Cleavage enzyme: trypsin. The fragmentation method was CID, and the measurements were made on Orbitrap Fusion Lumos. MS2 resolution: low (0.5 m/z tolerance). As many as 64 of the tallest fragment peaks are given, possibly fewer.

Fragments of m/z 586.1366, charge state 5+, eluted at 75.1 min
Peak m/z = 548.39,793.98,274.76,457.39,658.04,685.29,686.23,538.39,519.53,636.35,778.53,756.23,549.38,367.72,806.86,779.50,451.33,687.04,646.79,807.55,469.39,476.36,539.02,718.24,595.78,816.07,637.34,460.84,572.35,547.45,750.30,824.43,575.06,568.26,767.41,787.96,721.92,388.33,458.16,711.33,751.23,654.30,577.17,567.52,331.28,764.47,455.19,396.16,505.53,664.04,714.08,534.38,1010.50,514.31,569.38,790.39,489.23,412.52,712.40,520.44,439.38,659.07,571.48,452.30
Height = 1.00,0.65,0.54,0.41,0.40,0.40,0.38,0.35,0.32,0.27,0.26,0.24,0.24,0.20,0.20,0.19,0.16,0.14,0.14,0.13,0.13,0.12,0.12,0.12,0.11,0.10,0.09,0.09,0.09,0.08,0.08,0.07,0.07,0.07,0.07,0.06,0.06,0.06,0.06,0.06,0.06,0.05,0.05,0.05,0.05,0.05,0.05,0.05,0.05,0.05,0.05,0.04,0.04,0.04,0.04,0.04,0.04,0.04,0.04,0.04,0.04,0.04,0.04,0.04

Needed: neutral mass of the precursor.
2925.647 Da [(m/z − 1.00728) × 5].

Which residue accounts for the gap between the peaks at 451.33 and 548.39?
A difference of 97.06 is observed; it matches proline (P), residue mass 97.05.

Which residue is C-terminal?
That is lysine (K).

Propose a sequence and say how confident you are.
(tmtpro)-ISMPGFK(tmtpro)GEGPEVDVNLPK(tmtpro), very strong, 99%

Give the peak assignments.
274.76: y2^2, 451.33: y1, 452.30: y1 isotope, 469.39: b6^2, 505.53: b2, 548.39: y2, 549.38: y2 isotope, 636.35: b3, 637.34: b3 isotope, 658.04: y9^2, 685.29: b7^2, 778.53: b9^2, 790.39: b5, 806.86: b10^2

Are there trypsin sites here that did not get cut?
Number missed: 1, directly after K7.

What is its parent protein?
Neuroblast differentiation-associated protein AHNAK (AHNAK, Q09666), residues 3158 to 3176.